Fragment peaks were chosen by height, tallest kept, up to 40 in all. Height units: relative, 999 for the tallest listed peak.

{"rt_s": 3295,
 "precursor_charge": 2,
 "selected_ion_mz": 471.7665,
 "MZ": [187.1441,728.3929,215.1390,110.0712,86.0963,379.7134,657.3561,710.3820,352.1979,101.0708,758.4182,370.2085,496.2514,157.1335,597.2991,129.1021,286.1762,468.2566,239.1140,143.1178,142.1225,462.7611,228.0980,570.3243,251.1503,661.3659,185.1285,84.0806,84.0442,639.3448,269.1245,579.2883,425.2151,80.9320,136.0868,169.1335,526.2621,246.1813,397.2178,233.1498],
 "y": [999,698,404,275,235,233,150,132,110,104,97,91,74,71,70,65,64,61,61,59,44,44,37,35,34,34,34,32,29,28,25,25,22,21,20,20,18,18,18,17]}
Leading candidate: TLASSLHTL
Probability correct: 99%
Modifications: none
Chemical formula: C41H71N11O14
Bond coverage: 5 of 8
Protein match: Leucine-rich repeat-containing protein 41 (LRRC41, Q15345)
Observed mass: 941.518 Da
Peak assignments: 86.0963 immonium L/I; 110.0712 immonium H; 157.1335 LA-CO internal; 185.1285 LA internal; 187.1441 a2; 215.1390 b2; 233.1498 y2; 239.1140 HT internal; 251.1503 LH internal; 286.1762 b3; 352.1979 y3-H2O; 370.2085 y3; 397.2178 b8-H2O²⁺; 425.2151 SSLH internal; 462.7611 precursor-H2O²⁺; 570.3243 y5; 639.3448 y6-H2O; 657.3561 y6; 710.3820 b7; 728.3929 y7

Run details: The sample was sourced from Homo sapiens. The sample: run type: fraction series; strain: SK-N-MC expressing HLA-A*02:01; material: cells; health: Ewing sarcoma; treatment: interferon gamma; dose: 100 IU/mL; time: 24 h; extract: HLA class I peptides (bb7.2 immunoprecipitation); fraction: 1. Which protease was used? None; the peptides were measured undigested. For these measurements the instrument was Orbitrap Fusion and fragmentation was done by HCD.